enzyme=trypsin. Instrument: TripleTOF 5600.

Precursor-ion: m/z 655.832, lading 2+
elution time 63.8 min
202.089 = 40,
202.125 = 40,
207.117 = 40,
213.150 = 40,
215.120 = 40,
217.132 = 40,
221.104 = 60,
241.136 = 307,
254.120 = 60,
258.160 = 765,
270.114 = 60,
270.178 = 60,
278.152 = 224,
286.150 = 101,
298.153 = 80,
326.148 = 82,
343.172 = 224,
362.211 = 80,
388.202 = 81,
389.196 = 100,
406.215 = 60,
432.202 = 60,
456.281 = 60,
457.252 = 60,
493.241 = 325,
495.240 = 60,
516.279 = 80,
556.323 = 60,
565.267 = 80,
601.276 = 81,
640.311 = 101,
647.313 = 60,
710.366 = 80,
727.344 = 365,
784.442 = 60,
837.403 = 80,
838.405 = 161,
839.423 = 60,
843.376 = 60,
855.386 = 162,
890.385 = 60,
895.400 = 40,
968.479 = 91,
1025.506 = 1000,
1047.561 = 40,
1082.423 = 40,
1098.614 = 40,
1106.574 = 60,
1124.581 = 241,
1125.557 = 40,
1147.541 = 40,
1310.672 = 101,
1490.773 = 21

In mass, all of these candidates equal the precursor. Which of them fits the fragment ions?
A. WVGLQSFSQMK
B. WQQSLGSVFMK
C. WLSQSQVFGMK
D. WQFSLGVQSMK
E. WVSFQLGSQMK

A, which is WVGLQSFSQMK. b and y ion matches: 10 for A, 2 for B, 2 for C, 3 for D and 6 for E.

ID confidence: 0.99
Peak assignments: 1025.506 y9, 258.160 a2, 727.344 y6, 493.241 y4, 1124.581 y10, 278.152 y2, 343.172 b3, 286.150 b2, 640.311 y5, 968.479 y8, 388.202 y3-18, 837.403 y7-18, 270.178 VGL internal, 406.215 y3, 647.313 precursor-17^2+, 1106.574 y10-18, 1147.541 b10-17